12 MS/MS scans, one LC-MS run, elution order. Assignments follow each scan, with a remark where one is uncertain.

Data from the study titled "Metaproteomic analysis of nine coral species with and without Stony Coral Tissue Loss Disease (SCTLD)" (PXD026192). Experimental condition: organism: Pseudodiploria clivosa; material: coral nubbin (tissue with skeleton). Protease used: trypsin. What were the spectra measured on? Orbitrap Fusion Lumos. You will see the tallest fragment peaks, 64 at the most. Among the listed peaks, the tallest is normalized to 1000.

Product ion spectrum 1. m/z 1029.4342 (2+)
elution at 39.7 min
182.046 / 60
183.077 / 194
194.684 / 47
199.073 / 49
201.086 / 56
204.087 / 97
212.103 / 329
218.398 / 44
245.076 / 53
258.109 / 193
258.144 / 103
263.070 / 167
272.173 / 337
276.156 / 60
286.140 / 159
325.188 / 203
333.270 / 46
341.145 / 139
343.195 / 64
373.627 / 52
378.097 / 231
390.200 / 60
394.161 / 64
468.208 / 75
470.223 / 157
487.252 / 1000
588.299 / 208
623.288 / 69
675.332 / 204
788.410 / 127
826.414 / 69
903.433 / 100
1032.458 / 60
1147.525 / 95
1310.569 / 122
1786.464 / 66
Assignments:
- y4, 487.252
- internal PN, 212.103
- y5, 588.299
- y6, 675.332
- b2-H2O, 183.077
- b3, 258.109
- internal M[+15.9949]N[+0.9840], 263.070
- internal GVE, 286.140
- y4-NH3, 470.223
- internal PNE, 341.145
- y7, 788.410
- y11, 1310.569
- y2-H2O, 258.144
- y8, 903.433
- y10, 1147.525
- b5-H2O, 468.208
- y3, 390.200
- y2, 276.156
- b2, 201.086
- internal DE, 245.076
Peptide call: EAGVEM[+15.9949]N[+0.9840]YDEDLSTPNEK (about even); EAGVEM[+15.9949]NYDEDLSTPNEK isolated at M+1 (less likely)
Either deamidation, or the instrument picked a heavier isotope.

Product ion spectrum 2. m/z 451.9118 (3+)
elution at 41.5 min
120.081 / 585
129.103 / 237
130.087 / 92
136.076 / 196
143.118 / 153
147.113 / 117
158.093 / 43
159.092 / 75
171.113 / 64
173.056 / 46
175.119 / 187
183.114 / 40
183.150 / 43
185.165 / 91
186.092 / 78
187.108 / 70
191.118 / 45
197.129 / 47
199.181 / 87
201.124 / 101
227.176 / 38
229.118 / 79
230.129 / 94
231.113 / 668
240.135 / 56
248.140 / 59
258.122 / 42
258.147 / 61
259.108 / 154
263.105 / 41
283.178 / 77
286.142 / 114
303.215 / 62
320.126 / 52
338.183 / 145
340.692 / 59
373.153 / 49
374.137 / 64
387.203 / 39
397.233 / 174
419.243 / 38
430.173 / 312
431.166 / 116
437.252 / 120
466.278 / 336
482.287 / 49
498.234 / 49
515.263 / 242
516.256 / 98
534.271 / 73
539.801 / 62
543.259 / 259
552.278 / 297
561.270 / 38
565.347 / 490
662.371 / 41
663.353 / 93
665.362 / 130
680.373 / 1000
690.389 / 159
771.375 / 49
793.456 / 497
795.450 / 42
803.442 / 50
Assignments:
- y5, 680.373
- immonium F, 120.081
- y6, 793.456
- y4, 565.347
- y3, 466.278
- b4-H2O, 430.173
- b5-H2O, 543.259
- y1-H2O, 129.103
- immonium Y, 136.076
- y6²⁺, 397.233
- b2-NH3, 259.108
- internal GL-CO, 143.118
- y1, 147.113
- internal N[+0.9840]GL, 286.142
- internal ID-CO, 201.124
- y5-NH3, 663.353
- y1-NH3, 130.087
- internal LI-CO, 199.181
- internal ID, 229.118
- y4²⁺, 283.178
- internal DVYR, 534.271
- b3-NH3, 374.137
- internal GL, 171.113
- y2, 303.215
- y9²⁺, 539.801
- a2, 248.140
- y5²⁺, 340.692
- internal FN[+0.9840]G, 320.126
- y8²⁺, 482.287
- b7-H2O, 771.375
- b3-H2O, 373.153
- internal N[+0.9840]G, 173.056
- b2-H2O, 258.122
- internal FN[+0.9840], 263.105
- y5-H2O, 662.371
- internal VYR, 419.243
- b5, 561.270
- internal LI, 227.176
Peptide call: QFN[+0.9840]GLIDVYRK (almost certain)
Modifications: deamidation on N3
Chemical formula: C62H96N16O18
Error: +3.5 ppm
Cleavages seen: 8 of 10
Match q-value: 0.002

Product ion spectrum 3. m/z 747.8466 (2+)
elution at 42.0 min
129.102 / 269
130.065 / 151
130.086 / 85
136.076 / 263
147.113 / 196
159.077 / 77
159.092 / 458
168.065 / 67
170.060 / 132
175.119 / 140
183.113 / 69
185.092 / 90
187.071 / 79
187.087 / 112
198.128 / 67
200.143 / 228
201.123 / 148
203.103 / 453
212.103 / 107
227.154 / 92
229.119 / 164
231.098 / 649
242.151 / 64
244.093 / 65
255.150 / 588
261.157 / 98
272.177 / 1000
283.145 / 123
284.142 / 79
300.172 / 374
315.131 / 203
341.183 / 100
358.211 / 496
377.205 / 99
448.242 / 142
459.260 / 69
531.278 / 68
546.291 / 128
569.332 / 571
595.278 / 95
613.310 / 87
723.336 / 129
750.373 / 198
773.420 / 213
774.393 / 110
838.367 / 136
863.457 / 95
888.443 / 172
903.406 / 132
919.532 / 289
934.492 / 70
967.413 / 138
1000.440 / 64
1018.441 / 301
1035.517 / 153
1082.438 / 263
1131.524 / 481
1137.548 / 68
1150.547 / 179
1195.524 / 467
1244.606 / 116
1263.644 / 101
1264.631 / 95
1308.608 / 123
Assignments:
- a2, 272.177
- y10-CH4SO, 1131.524
- y10, 1195.524
- immonium W, 159.092
- b2, 300.172
- y9-CH4SO, 1018.441
- y1-H2O, 129.102
- y9, 1082.438
- y1, 147.113
- y4, 448.242
- y8, 967.413
- y7, 838.367
- y8-CH4SO, 903.406
- y6, 723.336
- y11, 1308.608
- y11-CH4SO, 1244.606
- y3, 377.205
- y5, 595.278
- y1-NH3, 130.086
- y5-CH4SO, 531.278
Peptide call: WLLN[+0.9840]EDQM[+15.9949]ATEK (almost certain)
Modifications: deamidation on N4 and oxidation on M8
Chemical formula: C64H99N15O24S
Error: +5.2 ppm
Cleavages seen: 10 of 11
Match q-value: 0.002

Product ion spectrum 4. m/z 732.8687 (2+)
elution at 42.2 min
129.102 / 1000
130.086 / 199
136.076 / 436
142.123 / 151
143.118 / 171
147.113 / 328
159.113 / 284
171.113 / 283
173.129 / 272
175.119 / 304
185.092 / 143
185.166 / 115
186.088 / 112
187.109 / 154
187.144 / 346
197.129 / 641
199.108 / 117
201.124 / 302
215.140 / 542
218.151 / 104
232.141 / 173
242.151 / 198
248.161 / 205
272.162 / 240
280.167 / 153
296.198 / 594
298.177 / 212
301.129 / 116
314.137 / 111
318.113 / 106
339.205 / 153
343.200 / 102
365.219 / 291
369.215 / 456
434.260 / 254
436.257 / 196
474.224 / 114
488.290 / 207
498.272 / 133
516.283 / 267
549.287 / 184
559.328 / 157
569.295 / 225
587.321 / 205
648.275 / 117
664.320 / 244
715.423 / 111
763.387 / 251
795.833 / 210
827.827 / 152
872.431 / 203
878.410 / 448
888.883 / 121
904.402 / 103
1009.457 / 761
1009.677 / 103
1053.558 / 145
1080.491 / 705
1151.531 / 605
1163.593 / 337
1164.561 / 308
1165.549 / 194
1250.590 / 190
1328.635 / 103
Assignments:
- y1-H2O, 129.102
- y9, 1009.457
- y10, 1080.491
- b2-H2O, 197.129
- y11, 1151.531
- b3-H2O, 296.198
- b2, 215.140
- y8, 878.410
- a2, 187.144
- y1, 147.113
- internal TV, 201.124
- internal SV-CO, 159.113
- internal VA, 171.113
- internal TV-CO, 173.129
- y4, 434.260
- y7, 763.387
- y6, 664.320
- internal TVA, 272.162
- b6, 587.321
- y2, 248.161
- y1-NH3, 130.086
- internal VAA, 242.151
- y12, 1250.590
- y5, 549.287
- internal VA-CO, 143.118
- a6, 559.328
- internal SV, 187.109
- internal AMN[+0.9840], 318.113
- internal TVAA, 343.200
Peptide call: LTVAAMN[+0.9840]VN[+0.9840]DSVTK (almost certain)
Modifications: deamidation on N7 and deamidation on N9
Chemical formula: C61H105N15O24S
Error: +3.5 ppm
Cleavages seen: 11 of 13
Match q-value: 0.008

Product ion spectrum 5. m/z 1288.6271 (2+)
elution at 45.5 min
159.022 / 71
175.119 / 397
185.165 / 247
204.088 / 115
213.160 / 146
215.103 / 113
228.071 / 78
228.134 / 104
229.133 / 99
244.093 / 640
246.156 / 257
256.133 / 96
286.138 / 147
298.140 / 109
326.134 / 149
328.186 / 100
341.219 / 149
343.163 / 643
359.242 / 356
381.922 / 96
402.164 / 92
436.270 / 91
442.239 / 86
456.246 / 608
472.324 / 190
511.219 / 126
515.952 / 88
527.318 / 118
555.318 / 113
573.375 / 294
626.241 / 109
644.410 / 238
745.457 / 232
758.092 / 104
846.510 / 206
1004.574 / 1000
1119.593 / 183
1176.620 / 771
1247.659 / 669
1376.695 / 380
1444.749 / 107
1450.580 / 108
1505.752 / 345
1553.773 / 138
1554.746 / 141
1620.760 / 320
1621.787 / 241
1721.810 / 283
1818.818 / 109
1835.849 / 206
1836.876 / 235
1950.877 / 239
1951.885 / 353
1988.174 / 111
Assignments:
- y10, 1004.574
- y12, 1176.620
- y13, 1247.659
- internal VQD, 343.163
- internal QD, 244.093
- b4, 456.246
- y1, 175.119
- y14, 1376.695
- y3, 359.242
- y19 M+1, 1951.885
- y15, 1505.752
- y16, 1620.760
- y5, 573.375
- y17, 1721.810
- y2, 246.156
- a2, 185.165
- y19, 1950.877
- y6, 644.410
- y7, 745.457
- y18, 1835.849
- y8, 846.510
- y4, 472.324
- y11, 1119.593
- b3, 341.219
- internal DVA, 286.138
- b2, 213.160
- a5, 527.318
- b5, 555.318
- internal DV, 215.103
- y18-NH3, 1818.818
- internal VQ, 228.134
- y2-NH3, 229.133
- internal AN[+0.9840]NT, 402.164
Peptide call: LVQDVAN[+0.9840]NTN[+0.9840]EEAGDGTTTATILAR (about even); LVQDVANN[+0.9840]TN[+0.9840]EEAGDGTTTATILAR (less likely); LVQDVANNTN[+0.9840]EEAGDGTTTATILAR isolated at M+1 (less likely)

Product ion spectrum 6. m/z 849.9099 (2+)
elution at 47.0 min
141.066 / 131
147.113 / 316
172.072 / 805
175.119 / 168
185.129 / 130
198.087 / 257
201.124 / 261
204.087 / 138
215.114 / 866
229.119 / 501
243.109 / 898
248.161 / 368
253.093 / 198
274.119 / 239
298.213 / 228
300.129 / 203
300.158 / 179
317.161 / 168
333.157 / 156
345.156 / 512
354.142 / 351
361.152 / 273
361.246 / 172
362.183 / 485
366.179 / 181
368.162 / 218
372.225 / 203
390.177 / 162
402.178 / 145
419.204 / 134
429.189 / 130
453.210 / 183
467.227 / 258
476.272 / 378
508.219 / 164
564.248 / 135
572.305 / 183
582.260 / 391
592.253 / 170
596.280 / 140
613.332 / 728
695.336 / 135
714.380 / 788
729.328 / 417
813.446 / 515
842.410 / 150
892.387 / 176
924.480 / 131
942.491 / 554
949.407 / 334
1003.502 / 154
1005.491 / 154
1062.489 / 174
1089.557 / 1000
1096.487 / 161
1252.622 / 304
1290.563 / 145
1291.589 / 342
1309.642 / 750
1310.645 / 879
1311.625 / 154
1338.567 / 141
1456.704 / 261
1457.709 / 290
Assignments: no ion series assigned
Peptide call: unknown

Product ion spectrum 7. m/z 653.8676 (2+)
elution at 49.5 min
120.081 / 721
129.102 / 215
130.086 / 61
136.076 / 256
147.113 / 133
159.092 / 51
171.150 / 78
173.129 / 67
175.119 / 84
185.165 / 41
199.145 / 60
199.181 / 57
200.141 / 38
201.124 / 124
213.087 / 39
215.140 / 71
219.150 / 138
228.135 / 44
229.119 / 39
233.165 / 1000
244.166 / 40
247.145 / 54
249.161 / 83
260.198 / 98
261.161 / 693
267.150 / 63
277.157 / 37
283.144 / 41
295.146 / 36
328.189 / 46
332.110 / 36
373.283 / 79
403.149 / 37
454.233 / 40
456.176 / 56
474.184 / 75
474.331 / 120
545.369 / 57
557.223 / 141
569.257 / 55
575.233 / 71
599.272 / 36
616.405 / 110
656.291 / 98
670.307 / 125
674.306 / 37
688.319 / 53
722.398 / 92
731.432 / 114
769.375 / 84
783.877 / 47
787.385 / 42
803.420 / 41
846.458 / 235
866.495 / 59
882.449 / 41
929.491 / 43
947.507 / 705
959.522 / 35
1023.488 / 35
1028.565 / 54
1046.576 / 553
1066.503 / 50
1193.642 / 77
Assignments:
- a2, 233.165
- immonium F, 120.081
- y9, 947.507
- b2, 261.161
- y10, 1046.576
- y8, 846.458
- y1-H2O, 129.102
- internal FV-CO, 219.150
- y1, 147.113
- internal VT, 201.124
- y4, 474.331
- y7, 731.432
- y6, 616.405
- y2, 260.198
- y3, 373.283
- y11, 1193.642
- internal TI, 215.140
- internal VT-CO, 173.129
- y1-NH3, 130.086
- y5, 545.369
- y10-H2O, 1028.565
- internal FV, 247.145
- y9-H2O, 929.491
- internal TN[+0.9840]DA, 403.149
- b6-NH3, 674.306
- internal TN[+0.9840]D, 332.110
Peptide call: LFVTN[+0.9840]DAATIIK (almost certain)
Modifications: deamidation on N5
Chemical formula: C60H99N13O19
Error: +2.0 ppm
Cleavages seen: 11 of 11
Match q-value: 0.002

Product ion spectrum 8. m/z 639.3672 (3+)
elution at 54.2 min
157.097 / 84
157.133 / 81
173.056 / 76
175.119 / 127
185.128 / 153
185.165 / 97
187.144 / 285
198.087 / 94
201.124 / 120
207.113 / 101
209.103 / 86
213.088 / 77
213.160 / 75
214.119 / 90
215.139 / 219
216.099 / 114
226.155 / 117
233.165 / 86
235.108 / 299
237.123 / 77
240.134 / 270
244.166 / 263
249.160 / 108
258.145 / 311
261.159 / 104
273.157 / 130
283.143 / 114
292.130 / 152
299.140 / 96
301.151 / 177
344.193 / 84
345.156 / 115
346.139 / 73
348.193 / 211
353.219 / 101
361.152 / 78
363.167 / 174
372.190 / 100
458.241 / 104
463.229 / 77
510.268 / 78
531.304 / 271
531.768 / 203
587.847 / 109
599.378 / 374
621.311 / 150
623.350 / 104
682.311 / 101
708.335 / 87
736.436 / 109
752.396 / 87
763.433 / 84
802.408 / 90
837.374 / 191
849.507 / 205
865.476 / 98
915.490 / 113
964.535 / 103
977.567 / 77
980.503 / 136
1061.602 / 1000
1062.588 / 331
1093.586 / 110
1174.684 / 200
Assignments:
- y9, 1061.602
- y5, 599.378
- b3, 258.145
- y3²⁺, 187.144
- y9²⁺, 531.304
- b3-H2O, 240.134
- y10, 1174.684
- internal SGGV, 301.151
- internal ASG, 216.099
- y6, 736.436
- y10²⁺, 587.847
- b4-H2O, 353.219
- internal ASG-H2O, 198.087
- internal GGV, 214.119
- b2, 157.097
- internal PN[+0.9840]IH, 463.229
Peptide call: GVTIASGGVLPN[+0.9840]IHPELLK (almost certain)
Modifications: deamidation on N12
Chemical formula: C87H146N22O26
Error: +1.0 ppm
Cleavages seen: 7 of 18
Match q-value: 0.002

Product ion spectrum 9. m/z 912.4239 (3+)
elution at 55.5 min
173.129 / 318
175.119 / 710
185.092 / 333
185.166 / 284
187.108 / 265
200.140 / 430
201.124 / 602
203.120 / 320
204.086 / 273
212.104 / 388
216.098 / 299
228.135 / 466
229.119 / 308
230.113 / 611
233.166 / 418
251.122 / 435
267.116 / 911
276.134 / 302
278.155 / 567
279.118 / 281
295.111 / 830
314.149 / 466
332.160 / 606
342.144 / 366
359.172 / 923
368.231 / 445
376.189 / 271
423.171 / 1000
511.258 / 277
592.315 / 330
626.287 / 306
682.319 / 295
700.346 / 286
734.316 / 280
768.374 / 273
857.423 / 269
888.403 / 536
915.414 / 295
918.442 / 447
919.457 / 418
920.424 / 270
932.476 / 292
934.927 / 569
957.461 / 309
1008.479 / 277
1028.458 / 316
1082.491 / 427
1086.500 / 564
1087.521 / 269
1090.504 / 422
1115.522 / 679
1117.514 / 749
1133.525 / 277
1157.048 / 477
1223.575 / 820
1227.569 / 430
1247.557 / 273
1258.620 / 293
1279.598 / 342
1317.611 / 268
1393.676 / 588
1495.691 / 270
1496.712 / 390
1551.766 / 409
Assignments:
- b3, 423.171
- b3-CH4SO, 359.172
- a2, 267.116
- b2, 295.111
- y10, 1223.575
- internal PSF, 332.160
- y12, 1393.676
- y17²⁺, 934.927
- y2, 278.155
- y9, 1086.500
- y21²⁺, 1157.048
- internal PSF-H2O, 314.149
- y14, 1551.766
- y5, 592.315
- y8, 957.461
- internal SAG, 216.098
Peptide call: M[+15.9949]FQPSFLGMESAGIHETTYNSIMK (highly likely)
Modifications: oxidation on M1
Chemical formula: C120H183N29O38S3
Error: +2.1 ppm
Cleavages seen: 10 of 23
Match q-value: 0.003
Specificity: one end was not made by the enzyme

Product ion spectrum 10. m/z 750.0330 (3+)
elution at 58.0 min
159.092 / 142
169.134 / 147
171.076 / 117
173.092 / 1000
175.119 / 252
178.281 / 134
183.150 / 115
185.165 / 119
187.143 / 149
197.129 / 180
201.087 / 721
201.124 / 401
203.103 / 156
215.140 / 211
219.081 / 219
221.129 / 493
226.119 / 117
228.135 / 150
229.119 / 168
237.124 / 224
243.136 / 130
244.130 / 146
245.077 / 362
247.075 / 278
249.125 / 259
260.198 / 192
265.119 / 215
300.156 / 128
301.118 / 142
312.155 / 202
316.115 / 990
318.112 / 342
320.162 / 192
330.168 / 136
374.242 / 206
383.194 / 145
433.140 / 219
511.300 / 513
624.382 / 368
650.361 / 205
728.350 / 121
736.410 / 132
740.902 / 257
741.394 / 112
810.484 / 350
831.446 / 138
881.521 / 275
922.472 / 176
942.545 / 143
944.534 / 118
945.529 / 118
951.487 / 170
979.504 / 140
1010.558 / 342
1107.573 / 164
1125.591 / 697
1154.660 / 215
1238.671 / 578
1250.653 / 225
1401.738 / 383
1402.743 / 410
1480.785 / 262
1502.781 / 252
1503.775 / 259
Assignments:
- a2, 173.092
- b3, 316.115
- b2, 201.087
- y10, 1125.591
- y11, 1238.671
- y4, 511.300
- y12 M+1, 1402.743
- internal N[+0.9840]L-CO, 201.124
- y12, 1401.738
- y5, 624.382
- internal ED, 245.077
- y7, 810.484
- internal DMA, 318.112
- y9, 1010.558
- internal DM, 247.075
- y8, 881.521
- y13 M+1, 1503.775
- y13, 1502.781
- internal TY-CO, 237.124
- internal DM-CO, 219.081
- internal DMAN[+0.9840], 433.140
- internal TY, 265.119
- internal LT, 215.140
- y3, 374.242
- internal N[+0.9840]LT-H2O, 312.155
- y2, 260.198
- internal LT-H2O, 197.129
- internal N[+0.9840]L, 229.119
- y10-H2O, 1107.573
- internal NL, 228.135
- internal LT-CO, 187.143
- internal N[+0.9840]LT, 330.168
- internal AN[+0.9840]L, 300.156
Peptide call: AEDMAN[+0.9840]LTYLN[+0.9840]EASVLHNLK (highly likely); AEDMANLTYLN[+0.9840]EASVLHNLK isolated at M+1 (less likely)
Either deamidation, or the instrument picked a heavier isotope.
Modifications: deamidation on N6 and deamidation on N11
Chemical formula: C97H154N24O35S
Error: +1.9 ppm
Cleavages seen: 13 of 19
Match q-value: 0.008

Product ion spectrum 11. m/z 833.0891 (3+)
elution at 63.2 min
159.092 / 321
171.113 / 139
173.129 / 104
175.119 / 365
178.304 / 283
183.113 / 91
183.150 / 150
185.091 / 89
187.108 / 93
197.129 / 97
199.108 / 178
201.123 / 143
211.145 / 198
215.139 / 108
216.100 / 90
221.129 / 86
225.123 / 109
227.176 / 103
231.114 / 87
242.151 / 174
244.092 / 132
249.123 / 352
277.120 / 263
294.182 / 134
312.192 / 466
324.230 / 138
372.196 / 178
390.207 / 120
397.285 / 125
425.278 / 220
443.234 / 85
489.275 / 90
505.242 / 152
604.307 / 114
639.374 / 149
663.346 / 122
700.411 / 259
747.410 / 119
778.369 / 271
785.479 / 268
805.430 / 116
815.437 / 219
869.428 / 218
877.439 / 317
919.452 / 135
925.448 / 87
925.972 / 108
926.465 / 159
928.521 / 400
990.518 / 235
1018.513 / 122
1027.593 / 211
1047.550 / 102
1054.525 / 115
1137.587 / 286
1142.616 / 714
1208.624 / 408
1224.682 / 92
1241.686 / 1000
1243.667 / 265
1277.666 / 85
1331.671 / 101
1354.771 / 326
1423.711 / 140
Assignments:
- y1, 175.119
- a2, 249.123
- immonium W, 159.092
- y11, 1243.667
- b2, 277.120
- b3-H2O, 372.196
- y4, 505.242
- y8, 919.452
- y17²⁺, 1018.513
- b3, 390.207
- y5, 604.307
- y9, 1047.550
- b4-H2O, 443.234
Peptide call: EFLAWLYNESPVKDTVVTNDR isolated at M+1 (about even); EFLAWLYN[+0.9840]ESPVKDTVVTNDR (about even)
Either deamidation, or the instrument picked a heavier isotope.

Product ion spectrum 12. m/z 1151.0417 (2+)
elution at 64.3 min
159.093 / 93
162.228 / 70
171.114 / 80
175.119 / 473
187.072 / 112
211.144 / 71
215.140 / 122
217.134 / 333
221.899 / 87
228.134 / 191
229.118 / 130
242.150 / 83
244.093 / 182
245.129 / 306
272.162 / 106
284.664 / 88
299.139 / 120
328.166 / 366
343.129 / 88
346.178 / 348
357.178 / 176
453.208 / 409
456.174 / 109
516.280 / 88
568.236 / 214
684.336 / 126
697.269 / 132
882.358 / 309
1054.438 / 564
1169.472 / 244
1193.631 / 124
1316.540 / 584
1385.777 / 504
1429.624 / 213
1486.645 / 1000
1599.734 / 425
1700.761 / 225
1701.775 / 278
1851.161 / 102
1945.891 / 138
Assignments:
- y13, 1486.645
- y11, 1316.540
- y9, 1054.438
- y1, 175.119
- y14, 1599.734
- y3, 453.208
- internal PFT-H2O, 328.166
- internal PFT, 346.178
- internal PF-CO, 217.134
- y7, 882.358
- internal PF, 245.129
- y10, 1169.472
- y4, 568.236
- y12, 1429.624
- b3, 228.134
- internal GGE, 244.093
- b4, 357.178
- b7-H2O, 684.336
- internal TL, 215.140
- internal GE, 187.072
- internal TLG, 272.162
- internal PFTLG, 516.280
- b2, 171.114
Peptide call: IGGEPFTLGLFDTAGQEDYDR (almost certain)
Modifications: none
Chemical formula: C102H149N25O36
Error: +4.0 ppm
Cleavages seen: 13 of 20
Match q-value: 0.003
Specificity: one end was not made by the enzyme